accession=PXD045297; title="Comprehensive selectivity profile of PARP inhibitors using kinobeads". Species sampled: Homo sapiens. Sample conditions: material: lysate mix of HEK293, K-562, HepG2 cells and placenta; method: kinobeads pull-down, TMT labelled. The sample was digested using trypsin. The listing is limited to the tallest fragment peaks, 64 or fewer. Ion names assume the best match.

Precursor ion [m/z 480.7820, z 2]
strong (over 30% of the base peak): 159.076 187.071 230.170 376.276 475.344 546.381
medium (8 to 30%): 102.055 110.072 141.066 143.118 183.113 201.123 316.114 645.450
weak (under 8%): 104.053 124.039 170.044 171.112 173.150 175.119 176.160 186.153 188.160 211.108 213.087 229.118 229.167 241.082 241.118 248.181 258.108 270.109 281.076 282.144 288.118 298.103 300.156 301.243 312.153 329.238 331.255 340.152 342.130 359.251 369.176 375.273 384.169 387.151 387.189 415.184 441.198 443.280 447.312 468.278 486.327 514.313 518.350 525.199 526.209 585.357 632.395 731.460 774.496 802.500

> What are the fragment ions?
376.276 -> y1; 475.344 -> y2; 546.381 -> y3; 645.450 -> y4; 774.496 -> y5; 187.071 -> b2; 316.114 -> b3; 415.184 -> b4; 359.251 -> y1-NH3; 298.103 -> b3-H2O; 159.076 -> a2; 288.118 -> a3; 387.189 -> a4; 143.118 -> internal VA-CO; 171.112 -> internal VA; 201.123 -> internal EV-CO; 211.108 -> internal EV-H2O; 229.118 -> internal EV; 282.144 -> internal EVA-H2O; 300.156 -> internal EVA; 102.055 -> imm(E); 230.170 -> whole tag

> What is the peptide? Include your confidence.
GEEVAVK[+229.1629]
ID confidence: 0.95
Competing matches: n/a

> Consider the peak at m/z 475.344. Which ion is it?
m/z 475.344 is identified as y2, representing the last 2 residues (VK), charge 1+.